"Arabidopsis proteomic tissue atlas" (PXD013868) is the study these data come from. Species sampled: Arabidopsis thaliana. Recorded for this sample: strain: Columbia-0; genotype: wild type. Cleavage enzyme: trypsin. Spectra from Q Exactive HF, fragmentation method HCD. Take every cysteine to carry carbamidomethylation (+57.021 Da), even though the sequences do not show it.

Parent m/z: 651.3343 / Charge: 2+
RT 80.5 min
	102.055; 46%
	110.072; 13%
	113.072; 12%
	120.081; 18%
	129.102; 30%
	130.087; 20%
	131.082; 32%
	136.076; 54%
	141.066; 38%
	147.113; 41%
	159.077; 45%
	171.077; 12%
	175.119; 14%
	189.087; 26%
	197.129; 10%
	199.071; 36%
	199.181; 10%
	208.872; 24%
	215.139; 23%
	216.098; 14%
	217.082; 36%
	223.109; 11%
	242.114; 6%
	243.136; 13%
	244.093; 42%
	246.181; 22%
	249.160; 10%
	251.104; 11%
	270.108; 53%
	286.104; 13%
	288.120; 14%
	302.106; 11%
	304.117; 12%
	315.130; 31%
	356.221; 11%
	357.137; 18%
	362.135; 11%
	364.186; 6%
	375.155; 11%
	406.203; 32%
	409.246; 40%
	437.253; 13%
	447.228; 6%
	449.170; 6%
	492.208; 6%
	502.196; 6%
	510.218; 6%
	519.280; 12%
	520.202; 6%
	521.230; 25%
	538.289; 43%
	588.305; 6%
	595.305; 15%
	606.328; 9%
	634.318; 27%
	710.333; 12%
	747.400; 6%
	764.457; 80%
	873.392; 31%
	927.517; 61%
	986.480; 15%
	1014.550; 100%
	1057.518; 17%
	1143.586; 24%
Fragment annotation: 102.055: E immonium; 129.102: y1-H2O; 130.087: y1-NH3; 131.082: a2; 136.076: Y immonium; 141.066: b2-H2O; 147.113: y1; 159.077: b2; 189.087: int. SE-CO; 199.071: int. SE-H2O; 215.139: int. LE-CO; 217.082: int. SE; 223.109: int. SY-CO; 243.136: int. LE; 246.181: y2; 251.104: int. SY; 270.108: b3-H2O; 286.104: int. SES-H2O; 288.120: b3; 304.117: int. SES; 356.221: int. ILE; 357.137: b4-H2O; 364.186: int. SYI; 375.155: b4; 409.246: y3; 519.280: int. YILE; 520.202: b5-H2O; 538.289: y4; 764.457: y6; 927.517: y7; 1014.550: y8; 1143.586: y9
ID: ASESYILEYVK - very high
Monoisotopic mass: 1300.6551 Da
Precursor mass error: -0.8 ppm
Share of listed intensity explained: 68%
Neutral mass: 1300.654 Da